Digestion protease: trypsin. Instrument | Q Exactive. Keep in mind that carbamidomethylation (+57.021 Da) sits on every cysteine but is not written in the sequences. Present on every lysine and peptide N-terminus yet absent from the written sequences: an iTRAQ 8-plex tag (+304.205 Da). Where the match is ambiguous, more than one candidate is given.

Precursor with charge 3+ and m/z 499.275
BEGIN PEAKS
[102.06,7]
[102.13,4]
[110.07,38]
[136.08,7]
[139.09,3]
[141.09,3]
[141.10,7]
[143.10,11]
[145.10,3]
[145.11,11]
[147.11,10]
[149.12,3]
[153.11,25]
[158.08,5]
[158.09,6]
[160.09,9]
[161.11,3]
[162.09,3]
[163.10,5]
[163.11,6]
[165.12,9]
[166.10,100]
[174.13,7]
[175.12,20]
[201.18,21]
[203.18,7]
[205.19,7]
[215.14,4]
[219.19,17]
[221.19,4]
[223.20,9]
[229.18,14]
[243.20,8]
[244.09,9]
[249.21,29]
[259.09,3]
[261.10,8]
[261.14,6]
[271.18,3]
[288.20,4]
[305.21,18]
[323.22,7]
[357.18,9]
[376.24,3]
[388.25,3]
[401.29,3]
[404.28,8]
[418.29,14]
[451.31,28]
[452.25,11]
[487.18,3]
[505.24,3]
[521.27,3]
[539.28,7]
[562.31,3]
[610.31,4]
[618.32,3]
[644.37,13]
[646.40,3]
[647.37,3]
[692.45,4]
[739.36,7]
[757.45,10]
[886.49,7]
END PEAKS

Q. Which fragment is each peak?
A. 102.06: Imm-E, 158.09: y1-17, 175.12: y1, 271.18: y2-17, 288.20: y2, 401.29: y3, 452.25: b1, 521.27: b2-18, 539.28: b2, 610.31: b3, 644.37: y5, 739.36: b4, 757.45: y6, 886.49: y7

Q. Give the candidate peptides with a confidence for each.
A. M[+15.9949]SAEINEIIR
How sure: 0.99
Also possible: none found

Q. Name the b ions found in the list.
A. b1, b2, b3 and b4.

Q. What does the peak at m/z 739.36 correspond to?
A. m/z 739.36: b4, the first 4 residues (MSAE), charge 1+.

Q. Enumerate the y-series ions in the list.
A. y1, y2, y3, y5, y6 and y7.

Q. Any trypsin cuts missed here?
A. None were missed.